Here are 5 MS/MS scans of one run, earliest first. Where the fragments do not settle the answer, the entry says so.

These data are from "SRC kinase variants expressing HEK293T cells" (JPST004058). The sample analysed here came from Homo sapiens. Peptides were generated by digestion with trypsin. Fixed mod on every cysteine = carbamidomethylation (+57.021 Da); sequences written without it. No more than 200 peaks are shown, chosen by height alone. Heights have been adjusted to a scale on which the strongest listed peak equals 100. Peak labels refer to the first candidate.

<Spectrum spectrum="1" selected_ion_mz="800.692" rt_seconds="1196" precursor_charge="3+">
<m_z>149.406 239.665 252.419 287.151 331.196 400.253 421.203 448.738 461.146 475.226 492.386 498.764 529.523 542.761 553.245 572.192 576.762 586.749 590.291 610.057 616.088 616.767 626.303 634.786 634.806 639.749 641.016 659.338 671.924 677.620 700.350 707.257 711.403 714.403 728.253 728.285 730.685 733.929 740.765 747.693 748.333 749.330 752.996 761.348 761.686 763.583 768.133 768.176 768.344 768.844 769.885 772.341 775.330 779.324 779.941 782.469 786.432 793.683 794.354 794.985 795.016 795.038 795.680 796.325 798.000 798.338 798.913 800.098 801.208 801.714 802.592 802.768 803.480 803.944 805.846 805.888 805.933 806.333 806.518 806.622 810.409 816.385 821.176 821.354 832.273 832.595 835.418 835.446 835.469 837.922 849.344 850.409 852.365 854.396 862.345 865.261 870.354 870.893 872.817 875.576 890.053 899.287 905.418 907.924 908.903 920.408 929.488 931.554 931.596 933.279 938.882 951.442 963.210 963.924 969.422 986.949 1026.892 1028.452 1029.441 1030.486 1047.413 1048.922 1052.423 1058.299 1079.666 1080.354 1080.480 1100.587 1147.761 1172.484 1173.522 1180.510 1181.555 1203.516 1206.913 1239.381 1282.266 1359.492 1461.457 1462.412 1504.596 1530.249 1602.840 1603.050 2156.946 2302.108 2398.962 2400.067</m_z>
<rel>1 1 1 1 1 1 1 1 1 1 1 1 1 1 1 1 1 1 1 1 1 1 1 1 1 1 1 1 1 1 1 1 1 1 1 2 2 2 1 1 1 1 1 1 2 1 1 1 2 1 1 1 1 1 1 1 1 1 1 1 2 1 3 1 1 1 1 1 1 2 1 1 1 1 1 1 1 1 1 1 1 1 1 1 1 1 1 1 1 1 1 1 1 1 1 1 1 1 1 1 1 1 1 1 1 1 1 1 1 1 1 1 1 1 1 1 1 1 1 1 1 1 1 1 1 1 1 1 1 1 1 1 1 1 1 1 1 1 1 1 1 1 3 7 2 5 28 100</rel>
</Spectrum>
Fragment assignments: {"331.20": "y3 +PSK", "1180.51": "y11", "748.33": "y14²⁺ +PMS", "870.89": "y17²⁺ +TSG", "920.41": "y18²⁺ +V", "963.92": "y19²⁺ +S", "1028.45": "y20²⁺ +E", "2156.95": "y21 +T", "905.42": "b9", "1203.52": "b12-NH3", "795.02": "parent-NH3³⁺", "2400.07": "parent"}
Proposed peptide: DKTESVTSGPMSPEGSPSKS[Phospho]PSK
ID confidence: 0.25
Competing matches: DKTESVTSGPMSPEGS[Phospho]PSKSPSK (confidence 0.20); DKTESVTSGPMSPEGSPS[Phospho]KSPSK (confidence 0.10)
Positional isomers that this scan does not fully resolve.

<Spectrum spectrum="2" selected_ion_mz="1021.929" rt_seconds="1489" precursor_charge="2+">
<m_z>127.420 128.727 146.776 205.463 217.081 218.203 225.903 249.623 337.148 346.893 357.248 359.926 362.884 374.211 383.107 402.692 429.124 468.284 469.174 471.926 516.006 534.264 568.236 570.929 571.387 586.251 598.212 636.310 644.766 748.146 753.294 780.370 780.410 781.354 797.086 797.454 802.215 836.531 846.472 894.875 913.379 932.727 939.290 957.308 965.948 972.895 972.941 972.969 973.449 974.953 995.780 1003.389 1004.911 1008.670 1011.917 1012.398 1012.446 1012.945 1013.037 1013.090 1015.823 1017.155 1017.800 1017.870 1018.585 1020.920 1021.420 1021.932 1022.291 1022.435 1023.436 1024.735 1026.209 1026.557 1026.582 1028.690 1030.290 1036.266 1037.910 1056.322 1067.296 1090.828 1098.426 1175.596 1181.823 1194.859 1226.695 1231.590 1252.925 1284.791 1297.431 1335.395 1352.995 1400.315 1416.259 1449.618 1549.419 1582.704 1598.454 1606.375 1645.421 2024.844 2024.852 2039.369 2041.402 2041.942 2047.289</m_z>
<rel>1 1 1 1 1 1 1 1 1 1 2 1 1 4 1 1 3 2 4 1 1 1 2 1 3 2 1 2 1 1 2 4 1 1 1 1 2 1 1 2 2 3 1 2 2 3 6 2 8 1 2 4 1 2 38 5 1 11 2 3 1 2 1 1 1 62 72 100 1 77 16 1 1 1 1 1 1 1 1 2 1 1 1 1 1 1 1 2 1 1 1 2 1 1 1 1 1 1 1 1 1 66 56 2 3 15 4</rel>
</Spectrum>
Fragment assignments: {"374.21": "y3 +QAR", "636.31": "y5 +FD", "780.37": "y7 +SG", "217.08": "b2 +ES", "586.25": "b6-H2O", "972.94": "parent-H3PO4²⁺", "1012.95": "parent-H2O²⁺", "1021.93": "parent²⁺", "973.45": "parent-H3PO4²⁺ 13C", "1022.44": "parent²⁺ 13C"}
Proposed peptide: ESSNSVS[Phospho]NHQLSGFDQAR
ID confidence: 0.30
Competing matches: ESSNS[Phospho]VSNHQLSGFDQAR (confidence 0.15); ESS[Phospho]NSVSNHQLSGFDQAR (confidence 0.10)
Positional isomers that this scan does not fully resolve.

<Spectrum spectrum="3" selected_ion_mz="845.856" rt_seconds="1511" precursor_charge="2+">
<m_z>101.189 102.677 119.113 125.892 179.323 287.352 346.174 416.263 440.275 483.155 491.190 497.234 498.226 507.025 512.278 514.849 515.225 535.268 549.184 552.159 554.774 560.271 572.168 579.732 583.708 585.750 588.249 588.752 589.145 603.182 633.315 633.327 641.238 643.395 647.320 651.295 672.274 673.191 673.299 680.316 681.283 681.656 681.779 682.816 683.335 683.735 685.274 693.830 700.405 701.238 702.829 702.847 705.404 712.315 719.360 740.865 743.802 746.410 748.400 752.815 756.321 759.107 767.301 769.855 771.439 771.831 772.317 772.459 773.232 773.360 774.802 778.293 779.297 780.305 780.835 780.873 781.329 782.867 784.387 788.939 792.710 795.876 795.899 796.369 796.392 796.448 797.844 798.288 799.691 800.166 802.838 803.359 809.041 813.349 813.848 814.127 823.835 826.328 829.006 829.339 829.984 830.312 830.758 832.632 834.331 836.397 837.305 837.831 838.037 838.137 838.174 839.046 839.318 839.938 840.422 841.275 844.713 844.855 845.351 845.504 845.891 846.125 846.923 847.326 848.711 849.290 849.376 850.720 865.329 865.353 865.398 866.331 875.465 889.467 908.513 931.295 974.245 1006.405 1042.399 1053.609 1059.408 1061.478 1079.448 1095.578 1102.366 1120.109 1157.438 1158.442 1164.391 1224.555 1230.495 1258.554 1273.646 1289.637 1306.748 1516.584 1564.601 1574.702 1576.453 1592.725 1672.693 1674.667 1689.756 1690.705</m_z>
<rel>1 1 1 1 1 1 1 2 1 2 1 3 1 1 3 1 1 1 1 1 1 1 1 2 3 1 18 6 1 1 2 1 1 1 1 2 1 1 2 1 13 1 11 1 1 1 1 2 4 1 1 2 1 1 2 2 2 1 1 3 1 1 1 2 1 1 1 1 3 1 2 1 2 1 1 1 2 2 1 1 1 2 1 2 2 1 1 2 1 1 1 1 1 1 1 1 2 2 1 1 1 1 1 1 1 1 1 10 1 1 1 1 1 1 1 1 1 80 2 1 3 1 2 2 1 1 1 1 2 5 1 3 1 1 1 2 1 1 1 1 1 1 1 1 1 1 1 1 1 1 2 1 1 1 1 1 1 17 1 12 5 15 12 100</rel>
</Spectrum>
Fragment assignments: {"416.26": "y3 +LQR", "643.40": "y5 +NL", "700.41": "y6 +G", "771.44": "y7 +A", "908.51": "y8 +H", "1516.58": "b13", "702.83": "y12-H2O²⁺", "1690.71": "parent"}
Proposed peptide: S[Phospho]TSSPY[Phospho]HAGNLLQR
ID confidence: 0.35
Competing matches: STSS[Phospho]PY[Phospho]HAGNLLQR (confidence 0.20); STS[Phospho]SPY[Phospho]HAGNLLQR (confidence 0.10); ST[Phospho]SSPY[Phospho]HAGNLLQR (confidence 0.05)
Positional isomers that this scan does not fully resolve.

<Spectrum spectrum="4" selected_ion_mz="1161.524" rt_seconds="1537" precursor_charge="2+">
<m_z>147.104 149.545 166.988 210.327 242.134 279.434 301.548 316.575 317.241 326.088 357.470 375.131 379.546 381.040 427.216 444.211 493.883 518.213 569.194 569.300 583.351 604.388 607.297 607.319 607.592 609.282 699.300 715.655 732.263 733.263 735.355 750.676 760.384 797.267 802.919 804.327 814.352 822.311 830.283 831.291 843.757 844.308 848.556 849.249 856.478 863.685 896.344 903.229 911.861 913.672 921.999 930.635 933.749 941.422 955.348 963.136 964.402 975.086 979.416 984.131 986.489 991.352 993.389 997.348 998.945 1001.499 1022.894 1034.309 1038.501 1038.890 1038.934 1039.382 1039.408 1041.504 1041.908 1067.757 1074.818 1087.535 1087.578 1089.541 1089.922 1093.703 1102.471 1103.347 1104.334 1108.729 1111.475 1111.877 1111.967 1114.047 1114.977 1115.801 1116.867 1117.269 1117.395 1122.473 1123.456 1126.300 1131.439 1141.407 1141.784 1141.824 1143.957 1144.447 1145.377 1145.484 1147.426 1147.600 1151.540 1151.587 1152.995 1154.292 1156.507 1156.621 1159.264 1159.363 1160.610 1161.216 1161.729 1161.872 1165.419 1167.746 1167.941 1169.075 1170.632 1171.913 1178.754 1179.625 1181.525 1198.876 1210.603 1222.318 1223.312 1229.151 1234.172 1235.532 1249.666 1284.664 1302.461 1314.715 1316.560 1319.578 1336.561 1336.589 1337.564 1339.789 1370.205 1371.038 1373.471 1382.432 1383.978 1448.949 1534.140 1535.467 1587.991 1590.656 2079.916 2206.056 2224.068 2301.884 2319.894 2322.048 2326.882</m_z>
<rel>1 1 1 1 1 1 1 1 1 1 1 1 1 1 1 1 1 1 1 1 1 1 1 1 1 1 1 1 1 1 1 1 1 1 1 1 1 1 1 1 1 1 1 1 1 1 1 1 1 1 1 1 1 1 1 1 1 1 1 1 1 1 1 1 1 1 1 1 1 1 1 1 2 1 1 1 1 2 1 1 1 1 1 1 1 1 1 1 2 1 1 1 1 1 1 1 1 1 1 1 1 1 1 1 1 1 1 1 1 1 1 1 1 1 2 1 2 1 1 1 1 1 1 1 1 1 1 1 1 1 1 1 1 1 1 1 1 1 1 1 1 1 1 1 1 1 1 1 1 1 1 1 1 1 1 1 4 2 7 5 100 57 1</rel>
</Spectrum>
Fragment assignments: {"760.38": "y7", "986.49": "y9 +PE", "1087.54": "y10 +T", "2079.92": "y19", "427.22": "b4", "1336.56": "b12", "941.42": "b9-H3PO4", "2322.05": "parent", "1337.56": "b12 13C"}
Proposed peptide: LEPSTS[Phospho]TDQPVTPEPTSQATR
ID confidence: 0.25
Competing matches: LEPS[Phospho]TSTDQPVTPEPTSQATR (confidence 0.25); LEPSTST[Phospho]DQPVTPEPTSQATR (confidence 0.20); LEPST[Phospho]STDQPVTPEPTSQATR (confidence 0.15)
Positional isomers that this scan does not fully resolve.
Source protein: Mediator of DNA damage checkpoint protein 1 (MDC1, Q14676)

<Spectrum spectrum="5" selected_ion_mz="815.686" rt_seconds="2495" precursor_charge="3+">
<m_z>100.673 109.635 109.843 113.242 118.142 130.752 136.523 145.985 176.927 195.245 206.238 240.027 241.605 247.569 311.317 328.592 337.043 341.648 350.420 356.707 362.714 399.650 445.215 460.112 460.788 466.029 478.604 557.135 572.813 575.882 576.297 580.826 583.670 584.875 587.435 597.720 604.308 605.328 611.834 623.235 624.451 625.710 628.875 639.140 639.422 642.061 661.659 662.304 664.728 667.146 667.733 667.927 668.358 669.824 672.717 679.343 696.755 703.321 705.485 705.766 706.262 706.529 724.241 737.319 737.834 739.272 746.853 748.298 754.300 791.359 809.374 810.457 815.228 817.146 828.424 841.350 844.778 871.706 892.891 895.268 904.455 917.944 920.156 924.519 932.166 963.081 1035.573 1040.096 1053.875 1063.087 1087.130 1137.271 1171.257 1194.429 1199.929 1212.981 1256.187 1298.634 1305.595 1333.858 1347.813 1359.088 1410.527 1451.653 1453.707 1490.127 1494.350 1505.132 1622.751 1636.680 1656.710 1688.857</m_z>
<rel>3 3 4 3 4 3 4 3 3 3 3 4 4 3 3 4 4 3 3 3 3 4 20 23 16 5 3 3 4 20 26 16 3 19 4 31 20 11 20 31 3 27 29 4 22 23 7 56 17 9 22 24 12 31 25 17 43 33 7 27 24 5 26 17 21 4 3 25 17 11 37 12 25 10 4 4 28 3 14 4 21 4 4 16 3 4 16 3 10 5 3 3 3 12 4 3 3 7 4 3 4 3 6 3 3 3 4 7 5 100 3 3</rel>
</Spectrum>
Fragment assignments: {"662.30": "y5", "809.37": "y6 +F", "791.36": "b6", "1194.43": "b8 +CY[Phospho]", "597.72": "b8²⁺", "1410.53": "b10 +TD", "705.77": "b10²⁺", "1636.68": "b12 +IL", "904.46": "y7-H2O", "696.76": "b10-H2O²⁺", "460.11": "internal Y[Phospho]TD", "706.26": "b10²⁺ 13C"}
Proposed peptide: RYDQDLCY[Phospho]TDILFTEQER
ID confidence: 0.80
Competing matches: RY[Phospho]DQDLCYTDILFTEQER (confidence 0.05)
Positional isomers that this scan does not fully resolve.
Source protein: 116 kDa U5 small nuclear ribonucleoprotein component (EFTUD2, Q15029)